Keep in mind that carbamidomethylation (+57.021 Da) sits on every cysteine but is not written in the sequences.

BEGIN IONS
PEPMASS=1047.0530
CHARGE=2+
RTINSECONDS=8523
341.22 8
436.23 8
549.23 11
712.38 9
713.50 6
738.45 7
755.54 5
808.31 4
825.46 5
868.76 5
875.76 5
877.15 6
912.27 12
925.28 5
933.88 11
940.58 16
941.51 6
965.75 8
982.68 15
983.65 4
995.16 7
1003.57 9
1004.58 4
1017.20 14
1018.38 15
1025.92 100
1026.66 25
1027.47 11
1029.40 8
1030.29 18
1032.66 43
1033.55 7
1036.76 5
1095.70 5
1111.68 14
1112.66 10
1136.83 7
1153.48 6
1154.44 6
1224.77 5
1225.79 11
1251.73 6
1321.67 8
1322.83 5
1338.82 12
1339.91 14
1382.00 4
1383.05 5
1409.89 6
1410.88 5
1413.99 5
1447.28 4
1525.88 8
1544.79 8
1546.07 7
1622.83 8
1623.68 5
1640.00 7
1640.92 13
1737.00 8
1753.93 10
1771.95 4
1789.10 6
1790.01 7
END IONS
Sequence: NIILDDANLK[+43.0058]DLYLMSAK (prob. 0.90)
Modifications: carbamylation on K10
Formula: C92H153N23O30S
Monoisotopic mass: 2092.0874 Da
Matched intensity: 38%
Cleavages seen: 12 of 17
Source protein: Major biofilm matrix component (tasA, P54507)
Position in protein: 127-144
Organism: Bacillus subtilis
Precursor neutral mass: 2092.091 Da
Fragment assignments: b3 341.22 | y4 436.23 | y5 549.23 | y6 712.38 | b7-NH3 738.45 | b7 755.54 | y7 825.46 | y15^2 877.15 | y16^2 933.88 | y8 940.58 | y8+i 941.51 | b9 982.68 | b9+i 983.65 | y9 1111.68 | y9+i 1112.66 | b10-NH3 1136.83 | b10 1153.48 | y10 1224.77 | b11-NH3 1251.73 | y11-NH3 1321.67 | y11-NH3+i 1322.83 | y11 1338.82 | b12 1382.00 | y12 1409.89 | y12+i 1410.88 | b13 1544.79 | y14-NH3 1622.83 | y14-NH3+i 1623.68 | b14-NH3 1640.92 | b15-NH3 1771.95 | b15 1789.10 | b15+i 1790.01

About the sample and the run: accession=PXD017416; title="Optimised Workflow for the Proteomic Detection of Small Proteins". Sample from Bacillus subtilis subsp. subtilis str. 168. Sample details: strain: 168 trp+; material: cells; extract: Lys-C digest; method: LTQ Orbitrap Elite, CID. Dissociation method: CID. Fragment m/z values are accurate only to about 0.5.